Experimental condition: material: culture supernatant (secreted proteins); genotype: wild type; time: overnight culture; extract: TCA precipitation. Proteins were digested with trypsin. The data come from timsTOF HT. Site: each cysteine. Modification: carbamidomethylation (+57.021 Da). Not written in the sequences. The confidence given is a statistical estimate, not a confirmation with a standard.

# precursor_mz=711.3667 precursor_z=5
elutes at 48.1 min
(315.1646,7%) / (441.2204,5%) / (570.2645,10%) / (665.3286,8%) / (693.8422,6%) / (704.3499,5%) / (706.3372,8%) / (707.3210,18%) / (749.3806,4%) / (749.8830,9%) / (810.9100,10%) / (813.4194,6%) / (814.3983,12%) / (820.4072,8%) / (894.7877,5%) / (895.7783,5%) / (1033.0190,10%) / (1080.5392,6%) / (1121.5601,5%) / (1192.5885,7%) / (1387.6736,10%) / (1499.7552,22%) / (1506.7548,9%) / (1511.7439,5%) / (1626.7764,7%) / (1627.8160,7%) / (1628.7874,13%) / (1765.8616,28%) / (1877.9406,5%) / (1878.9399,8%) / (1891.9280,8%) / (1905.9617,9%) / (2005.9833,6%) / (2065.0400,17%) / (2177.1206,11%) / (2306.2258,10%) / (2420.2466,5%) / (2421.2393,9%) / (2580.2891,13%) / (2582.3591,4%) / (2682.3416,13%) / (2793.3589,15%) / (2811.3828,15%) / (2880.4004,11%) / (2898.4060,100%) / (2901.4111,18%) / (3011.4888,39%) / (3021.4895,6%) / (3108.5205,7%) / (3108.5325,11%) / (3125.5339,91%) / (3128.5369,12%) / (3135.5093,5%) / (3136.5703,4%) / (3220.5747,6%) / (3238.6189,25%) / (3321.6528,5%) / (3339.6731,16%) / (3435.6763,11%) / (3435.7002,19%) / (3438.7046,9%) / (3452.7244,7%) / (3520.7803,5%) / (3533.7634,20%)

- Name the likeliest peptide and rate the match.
  VNTINLSETCDKISVIHEIGHALGMIHEHQ(+0.98)R
Confidence in the match: 95%

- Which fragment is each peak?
  b3 315.1646
y3 441.2204
y4 570.2645
y11^2+ 665.3286
y12^2+ 693.8422
y5 707.3210
y6 820.4072
y23^3+ 894.7877
y18^2+ 1033.0190
y9 1121.5601
y10 1192.5885
y13 1499.7552
y14 1628.7874
y15 1765.8616
y16 1878.9399
y18 2065.0400
y20 2306.2258
y21 2421.2393
y23 2682.3416
y24-18 2793.3589
y24 2811.3828
y25-18 2880.4004
y25 2898.4060
y26 3011.4888
y27-17 3108.5205
y27 3125.5339
y28-18 3220.5747
y28 3238.6189
y29-18 3321.6528
y29 3339.6731
y30-18 3435.7002

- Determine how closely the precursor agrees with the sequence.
  Compared with the calculated m/z (711.3595), the error amounts to +10.1 ppm.